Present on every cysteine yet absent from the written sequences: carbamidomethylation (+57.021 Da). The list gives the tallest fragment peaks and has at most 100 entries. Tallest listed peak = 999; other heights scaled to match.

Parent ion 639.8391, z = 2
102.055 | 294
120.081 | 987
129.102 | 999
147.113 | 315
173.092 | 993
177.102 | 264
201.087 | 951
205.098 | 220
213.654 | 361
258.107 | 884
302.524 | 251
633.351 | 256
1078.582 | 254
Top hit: AEGFLQSGDKVK
Estimated probability: 0.90
Other contenders: none found
Chemical formula: C56H91N15O19; Explained intensity: 91%; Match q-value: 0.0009; Order not shown by the fragments: A1-E2, F4-Q6, S7-V11
Explained peaks:
102.055 imm. E
120.081 imm. F
129.102 y1-H2O
147.113 y1
173.092 a2
177.102 int. GF-CO
201.087 b2
205.098 int. GF
258.107 b3
633.351 y6
1078.582 y10

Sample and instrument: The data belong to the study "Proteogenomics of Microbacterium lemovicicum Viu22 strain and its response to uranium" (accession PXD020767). Organism: Microbacterium sp. LEw-1055. Recorded for this sample: strain: Viu22. Enzyme used for proteolysis: trypsin. Mass spectrometer: Q Exactive HF.